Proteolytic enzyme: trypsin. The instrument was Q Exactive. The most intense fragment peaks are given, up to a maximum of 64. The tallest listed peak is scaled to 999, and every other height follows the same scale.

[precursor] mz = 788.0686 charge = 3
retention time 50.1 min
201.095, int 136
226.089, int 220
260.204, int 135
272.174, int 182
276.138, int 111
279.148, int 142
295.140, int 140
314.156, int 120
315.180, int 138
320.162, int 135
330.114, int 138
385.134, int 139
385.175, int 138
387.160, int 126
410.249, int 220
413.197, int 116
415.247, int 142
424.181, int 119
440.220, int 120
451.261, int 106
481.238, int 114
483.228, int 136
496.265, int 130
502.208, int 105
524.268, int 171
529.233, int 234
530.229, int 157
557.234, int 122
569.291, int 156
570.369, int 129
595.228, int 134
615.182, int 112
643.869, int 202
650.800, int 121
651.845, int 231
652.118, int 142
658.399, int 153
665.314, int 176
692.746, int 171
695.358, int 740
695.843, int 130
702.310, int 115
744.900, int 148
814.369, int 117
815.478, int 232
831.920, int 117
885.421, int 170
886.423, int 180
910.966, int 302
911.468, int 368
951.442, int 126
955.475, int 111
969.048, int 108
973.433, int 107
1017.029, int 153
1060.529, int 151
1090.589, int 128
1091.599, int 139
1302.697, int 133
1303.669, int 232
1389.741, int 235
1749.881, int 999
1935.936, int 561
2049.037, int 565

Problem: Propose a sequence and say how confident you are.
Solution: EALLDASSSVSPDGAFASSVAKPR 99%

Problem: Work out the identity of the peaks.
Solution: 272.174 y2, 570.369 y5, 815.478 y8, 1090.589 y11, 1302.697 y13, 651.845 y13++, 695.358 y14++, 744.900 y15++, 831.920 y17++, 1749.881 y18, 910.966 y19++, 1935.936 y20, 2049.037 y21, 1060.529 b11, 524.268 b5-H2O, 955.475 b10-H2O, 276.138 int(GAF), 911.468 y19++ iso1, 1091.599 y11 iso1

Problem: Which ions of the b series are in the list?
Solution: b11.

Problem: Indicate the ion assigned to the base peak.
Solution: The ion observed at m/z 1749.881 is y18. It represents the last 18 residues (SSSVSPDGAFASSVAKPR), charge 1+.